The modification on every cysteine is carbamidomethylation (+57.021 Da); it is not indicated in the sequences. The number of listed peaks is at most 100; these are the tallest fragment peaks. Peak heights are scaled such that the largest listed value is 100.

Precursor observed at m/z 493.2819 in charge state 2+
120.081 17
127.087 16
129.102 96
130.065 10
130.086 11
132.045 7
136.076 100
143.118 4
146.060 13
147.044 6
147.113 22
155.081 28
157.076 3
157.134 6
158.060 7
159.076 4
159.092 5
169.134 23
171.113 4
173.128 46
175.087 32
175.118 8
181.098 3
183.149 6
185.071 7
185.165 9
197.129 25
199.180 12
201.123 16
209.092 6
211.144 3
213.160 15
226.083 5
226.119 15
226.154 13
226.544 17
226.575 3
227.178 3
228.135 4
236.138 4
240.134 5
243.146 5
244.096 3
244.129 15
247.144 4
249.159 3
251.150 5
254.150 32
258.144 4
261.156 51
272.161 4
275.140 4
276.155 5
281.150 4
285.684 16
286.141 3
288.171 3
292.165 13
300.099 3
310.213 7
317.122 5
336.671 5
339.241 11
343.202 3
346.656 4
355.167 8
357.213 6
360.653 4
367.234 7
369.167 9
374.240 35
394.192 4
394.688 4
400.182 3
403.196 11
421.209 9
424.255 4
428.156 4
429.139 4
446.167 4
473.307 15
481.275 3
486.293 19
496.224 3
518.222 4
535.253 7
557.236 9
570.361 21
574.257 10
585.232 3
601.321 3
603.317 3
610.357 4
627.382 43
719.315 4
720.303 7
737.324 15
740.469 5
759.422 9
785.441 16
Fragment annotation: 147.11 = y1 | 276.16 = y2 | 486.29 = y4 | 601.32 = y5 | 785.44 = y7 | 201.12 = b2 | 272.16 = b3 | 129.10 = y1-H2O | 130.09 = y1-NH3 | 258.14 = y2-H2O | 254.15 = b3-H2O | 367.23 = b4-H2O | 173.13 = a2
Best hit: SIALDPIEK
Probability correct: 0.75
Runners-up: another sequence or form, probability 0.25
Observed mass: 984.549 Da

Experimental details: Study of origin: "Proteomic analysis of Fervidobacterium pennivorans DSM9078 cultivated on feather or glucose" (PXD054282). Sample species: Fervidobacterium pennivorans DSM 9078. Proteins were extracted by bead-beating, briefly run into SDS-PAGE as a single band, alkylated and digested with trypsin. Peptides were analysed on an Orbitrap Exploris 480 in data-dependent mode and quantified by spectral counting. Recorded for this sample: strain: DSM 9078; genome: CP003260. Protease: trypsin. Source instrument: Orbitrap Exploris 480.